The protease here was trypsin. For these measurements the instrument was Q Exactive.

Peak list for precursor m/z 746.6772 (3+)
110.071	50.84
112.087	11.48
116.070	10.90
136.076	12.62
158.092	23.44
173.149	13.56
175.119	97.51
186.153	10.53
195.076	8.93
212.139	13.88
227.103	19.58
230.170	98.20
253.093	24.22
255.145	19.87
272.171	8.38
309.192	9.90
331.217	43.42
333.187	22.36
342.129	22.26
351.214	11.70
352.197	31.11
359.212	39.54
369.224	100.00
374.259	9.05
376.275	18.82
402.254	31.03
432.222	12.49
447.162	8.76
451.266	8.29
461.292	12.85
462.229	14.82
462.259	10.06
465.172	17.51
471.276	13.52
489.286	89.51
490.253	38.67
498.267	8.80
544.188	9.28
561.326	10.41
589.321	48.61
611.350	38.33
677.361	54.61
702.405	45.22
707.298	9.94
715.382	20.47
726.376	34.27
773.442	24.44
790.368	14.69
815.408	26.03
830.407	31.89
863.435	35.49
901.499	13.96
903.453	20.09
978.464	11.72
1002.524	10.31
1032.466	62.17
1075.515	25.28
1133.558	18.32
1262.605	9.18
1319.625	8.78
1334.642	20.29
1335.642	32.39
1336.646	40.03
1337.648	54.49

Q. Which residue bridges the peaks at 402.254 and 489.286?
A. The interval measures 87.032 and matches serine (S), residue mass 87.032.

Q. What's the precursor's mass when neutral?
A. 2237.010 Da, where the mass equals 3 times (m/z − 1.00728).

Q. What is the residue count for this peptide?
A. The peptide is 18 residues long.

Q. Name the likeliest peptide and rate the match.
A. (tmt)-TASPEDSDMPDHDLEPPR
Est. probability: 99%

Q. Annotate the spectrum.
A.
110.071	imm H
112.087	imm R-NH3
158.092	y1-NH3
175.119	y1
227.103	PE internal
230.170	whole tag
253.093	DH internal
255.145	y2-NH3
272.171	y2
331.217	b1
342.129	PED internal
351.214	y3-H2O
352.197	y3-NH3
369.224	y3
374.259	a2
402.254	b2
432.222	y7++
461.292	a3
465.172	PDHD internal
471.276	b3-H2O
489.286	b3
498.267	y4
544.188	PEDSD internal
611.350	y5
707.298	PDHDLE internal
715.382	b5
726.376	y6
830.407	b6
863.435	y7
978.464	y8
1032.466	b8
1075.515	y9

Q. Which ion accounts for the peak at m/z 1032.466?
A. m/z 1032.466 is due to b8, that is, the first 8 residues (TASPEDSD), charge 1+.